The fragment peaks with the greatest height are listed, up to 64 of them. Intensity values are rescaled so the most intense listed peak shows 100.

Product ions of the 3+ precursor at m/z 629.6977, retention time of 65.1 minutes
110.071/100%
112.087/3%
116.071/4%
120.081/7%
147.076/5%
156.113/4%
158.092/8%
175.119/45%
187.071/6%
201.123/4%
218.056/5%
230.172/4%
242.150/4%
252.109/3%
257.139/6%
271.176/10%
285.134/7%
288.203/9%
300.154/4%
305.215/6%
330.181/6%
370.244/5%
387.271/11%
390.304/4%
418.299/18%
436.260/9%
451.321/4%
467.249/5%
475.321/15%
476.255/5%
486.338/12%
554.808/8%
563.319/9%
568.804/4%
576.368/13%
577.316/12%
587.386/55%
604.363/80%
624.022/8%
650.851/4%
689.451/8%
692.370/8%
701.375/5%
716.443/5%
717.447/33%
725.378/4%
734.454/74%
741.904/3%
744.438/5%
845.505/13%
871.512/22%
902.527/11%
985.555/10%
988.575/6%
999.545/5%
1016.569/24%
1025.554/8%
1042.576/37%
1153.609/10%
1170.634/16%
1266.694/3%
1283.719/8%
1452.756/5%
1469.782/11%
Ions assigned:
175.119  y1
288.203  y2
387.271  y3
486.338  y4
587.386  y5
734.454  y6
871.512  y7
436.260  y7 2+
985.555  y8
1042.576  y9
1170.634  y10
1283.719  y11
1469.782  y13
418.299  b1
475.321  b2
604.363  b3
717.447  b4
845.505  b5
902.527  b6
1016.569  b7
577.316  b8 2+
650.851  b9 2+
701.375  b10 2+
158.092  y1-NH3
271.176  y2-NH3
370.244  y3-NH3
716.443  y6-H2O
1025.554  y9-NH3
1266.694  y11-NH3
1452.756  y13-NH3
999.545  b7-NH3
568.804  b8-NH3 2+
692.370  b10-H2O 2+
741.904  b11-H2O 2+
390.304  a1
576.368  a3
689.451  a4
988.575  a7
624.022  prec-NH3 3+
187.071  int(GE)
201.123  int(TV)
242.150  int(LQ)
252.109  int(NH)
257.139  int(HF-CO)
285.134  int(HF)
300.154  int(GEL)
110.071  H immonium
112.087  R-NH3 immonium
120.081  F immonium
305.215  intact tag
Best candidate: [+304.2071]-LGELQGNHFTVVLR - confident
Elemental formula: C79[13C]7H140N22[15N]2O23; Calculated mass: 1886.0699 Da; Precursor mass error: +0.7 ppm; Intensity explained: 91%; From protein: Pseudouridylate synthase 7 homolog (PUS7, Q96PZ0); Organism: Homo sapiens; Measured neutral mass: 1886.071 Da

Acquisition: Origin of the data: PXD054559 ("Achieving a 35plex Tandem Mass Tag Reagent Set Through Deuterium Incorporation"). Sample species: Homo sapiens. Sample conditions: material: cells. Digestion of the proteins employed trypsin. Fragmentation method: HCD.